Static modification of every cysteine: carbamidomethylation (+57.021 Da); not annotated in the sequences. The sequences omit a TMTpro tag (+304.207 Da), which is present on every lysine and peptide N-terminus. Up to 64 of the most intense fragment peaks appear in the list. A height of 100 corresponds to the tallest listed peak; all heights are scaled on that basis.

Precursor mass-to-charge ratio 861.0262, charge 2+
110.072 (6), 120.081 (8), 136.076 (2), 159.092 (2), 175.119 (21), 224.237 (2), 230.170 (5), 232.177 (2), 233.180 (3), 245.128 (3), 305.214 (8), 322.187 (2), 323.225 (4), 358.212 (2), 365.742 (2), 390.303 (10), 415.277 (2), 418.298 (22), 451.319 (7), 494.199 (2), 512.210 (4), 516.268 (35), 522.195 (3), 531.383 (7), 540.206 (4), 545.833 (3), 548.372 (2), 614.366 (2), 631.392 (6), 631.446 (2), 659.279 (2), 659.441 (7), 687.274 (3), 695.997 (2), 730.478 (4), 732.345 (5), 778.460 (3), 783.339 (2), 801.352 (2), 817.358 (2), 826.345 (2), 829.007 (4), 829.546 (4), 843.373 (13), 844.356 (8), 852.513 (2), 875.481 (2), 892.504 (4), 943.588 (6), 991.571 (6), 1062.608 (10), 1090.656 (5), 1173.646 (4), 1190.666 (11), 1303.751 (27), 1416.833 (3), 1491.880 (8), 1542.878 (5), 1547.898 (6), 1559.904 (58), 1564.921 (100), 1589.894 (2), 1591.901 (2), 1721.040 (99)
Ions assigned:
- y1 +R, 175.119
- y5, 631.392
- y6 +F, 778.460
- y7 +N, 892.504
- y8 +V, 991.571
- y9 +A, 1062.608
- y10 +Q, 1190.666
- y11 +L, 1303.751
- b1 +I, 418.298
- b2 +L, 531.383
- b3 +Q, 659.441
- b4 +A, 730.478
- b5 +V, 829.546
- b6 +N, 943.588
- b7 +F, 1090.656
- y5-NH3, 614.366
- y7-NH3, 875.481
- y10-NH3, 1173.646
- a1, 390.303
- a3, 631.446
- parent-NH3²⁺, 852.513
- parent, 1721.040
- int PFL, 358.212
- F immonium, 120.081
- intact tag, 305.214
Peptide call: ILQAVNFPFLVR
Assignment confidence: almost certain, 99%
Molecular formula: C77[13C]7H134N18[15N]2O18 | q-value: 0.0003 | Stretches of unproven order: P8-V11

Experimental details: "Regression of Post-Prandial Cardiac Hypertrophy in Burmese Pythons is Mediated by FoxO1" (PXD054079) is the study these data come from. The sample material stems from Python bivittatus. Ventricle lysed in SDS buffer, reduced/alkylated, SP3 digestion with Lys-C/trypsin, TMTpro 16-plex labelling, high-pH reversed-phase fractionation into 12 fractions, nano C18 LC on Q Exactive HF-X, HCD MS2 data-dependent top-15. The sample: material: heart ventricle tissue; mixed: pooled feeding timepoints (TMT multiplex). The digestion used trypsin. The peptides were measured on Q Exactive HF-X. Fragments with a clear isotope pattern were recalculated as singly charged ions.